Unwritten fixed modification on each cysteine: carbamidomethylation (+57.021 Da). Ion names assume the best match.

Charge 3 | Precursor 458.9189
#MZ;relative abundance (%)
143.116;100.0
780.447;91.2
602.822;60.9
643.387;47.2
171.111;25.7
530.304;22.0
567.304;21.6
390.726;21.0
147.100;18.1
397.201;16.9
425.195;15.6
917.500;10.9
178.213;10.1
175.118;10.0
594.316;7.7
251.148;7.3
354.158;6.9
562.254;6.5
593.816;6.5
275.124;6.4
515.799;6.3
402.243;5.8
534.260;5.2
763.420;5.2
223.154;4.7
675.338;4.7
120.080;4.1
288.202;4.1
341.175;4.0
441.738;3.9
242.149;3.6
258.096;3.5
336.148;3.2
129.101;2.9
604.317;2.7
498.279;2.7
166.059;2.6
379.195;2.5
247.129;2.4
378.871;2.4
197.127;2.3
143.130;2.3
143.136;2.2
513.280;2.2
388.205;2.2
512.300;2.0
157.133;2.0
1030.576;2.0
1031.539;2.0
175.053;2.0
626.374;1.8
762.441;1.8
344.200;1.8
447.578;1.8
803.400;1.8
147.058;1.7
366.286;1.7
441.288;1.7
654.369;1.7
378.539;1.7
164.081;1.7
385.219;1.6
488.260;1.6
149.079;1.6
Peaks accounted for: y1+ +R 175.12 | y2+ +L 288.20 | y3+ +N 402.24 | y4+ +Q 530.30 | y5+ +L 643.39 | y6+ +H 780.45 | y6++ 390.73 | y7+ +H 917.50 | y8+ +L 1030.58 | y8++ 515.80 | y8+++ 344.20 | y3-NH3+ 385.22 | y4-NH3+ 513.28 | y6-NH3+ 763.42 | a2+ 157.13 | int. LHH 388.21
Proposed sequence: LACLHHLQNLR (high)
Chemical formula: C59H99N21O15S | Intensity explained: 37% | Protein match: Distal membrane-arm assembly complex protein 2 (DMAC2, Q9NW81) | Location: 192-202 | Species: Homo sapiens | Peptide ends: one end was not made by the enzyme | Order taken from the database: L1-C3

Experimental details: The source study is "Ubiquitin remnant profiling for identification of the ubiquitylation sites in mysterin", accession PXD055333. Source organism: Homo sapiens. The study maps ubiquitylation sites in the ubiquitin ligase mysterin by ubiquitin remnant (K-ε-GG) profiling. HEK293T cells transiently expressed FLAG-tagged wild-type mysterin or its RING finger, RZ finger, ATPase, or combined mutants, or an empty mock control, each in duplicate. Conditions of this sample: strain: HEK293T; material: cells; genotype: mysterin RING finger mutant (H4014N) overexpression; extract: K-ε-GG ubiquitin remnant peptide enrichment. The digesting enzyme was trypsin. Instrument and fragmentation method: Orbitrap Fusion Lumos, HCD.